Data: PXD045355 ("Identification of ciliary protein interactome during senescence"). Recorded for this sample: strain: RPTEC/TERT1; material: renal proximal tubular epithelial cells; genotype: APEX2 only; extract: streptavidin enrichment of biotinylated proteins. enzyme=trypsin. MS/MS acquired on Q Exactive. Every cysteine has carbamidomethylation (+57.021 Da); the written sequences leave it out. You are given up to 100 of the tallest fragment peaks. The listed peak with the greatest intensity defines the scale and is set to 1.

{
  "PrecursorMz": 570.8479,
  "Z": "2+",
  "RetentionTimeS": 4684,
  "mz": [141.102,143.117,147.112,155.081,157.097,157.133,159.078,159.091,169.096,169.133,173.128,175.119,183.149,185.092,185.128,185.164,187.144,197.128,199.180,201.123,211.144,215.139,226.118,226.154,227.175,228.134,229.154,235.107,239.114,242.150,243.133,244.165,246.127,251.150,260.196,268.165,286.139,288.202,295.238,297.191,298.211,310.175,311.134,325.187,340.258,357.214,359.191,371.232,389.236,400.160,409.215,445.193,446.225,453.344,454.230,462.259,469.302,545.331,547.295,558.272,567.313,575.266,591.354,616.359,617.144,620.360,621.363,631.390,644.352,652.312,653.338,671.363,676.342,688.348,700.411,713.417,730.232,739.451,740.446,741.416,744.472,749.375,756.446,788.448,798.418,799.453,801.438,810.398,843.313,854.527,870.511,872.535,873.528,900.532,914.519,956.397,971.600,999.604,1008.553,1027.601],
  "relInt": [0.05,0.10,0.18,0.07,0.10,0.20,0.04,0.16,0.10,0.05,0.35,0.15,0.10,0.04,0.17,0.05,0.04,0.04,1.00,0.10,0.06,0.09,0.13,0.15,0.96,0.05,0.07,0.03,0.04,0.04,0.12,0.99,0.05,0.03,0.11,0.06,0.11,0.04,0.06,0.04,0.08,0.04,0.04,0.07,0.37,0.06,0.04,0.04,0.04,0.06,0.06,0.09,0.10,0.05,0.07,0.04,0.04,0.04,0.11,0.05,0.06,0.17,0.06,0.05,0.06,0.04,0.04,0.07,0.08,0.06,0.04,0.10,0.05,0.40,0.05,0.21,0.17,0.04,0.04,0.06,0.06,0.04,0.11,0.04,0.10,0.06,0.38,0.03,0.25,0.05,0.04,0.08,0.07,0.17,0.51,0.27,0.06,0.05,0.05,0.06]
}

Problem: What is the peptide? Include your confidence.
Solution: LLLLLESDPK
How sure: high, 99%

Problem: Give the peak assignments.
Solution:
199.180 a2
244.165 y2
227.175 b2
914.519 y8
688.348 y6
801.438 y7
340.258 b3
147.112 y1
575.266 y5
226.154 y2-H2O
243.133 int(LE)
446.225 y4
445.193 int(LESD)
215.139 int(LE-CO)
1027.601 y9
453.344 b4
469.302 int(LLLE)
359.191 y3

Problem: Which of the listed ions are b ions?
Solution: b2, b3 and b4.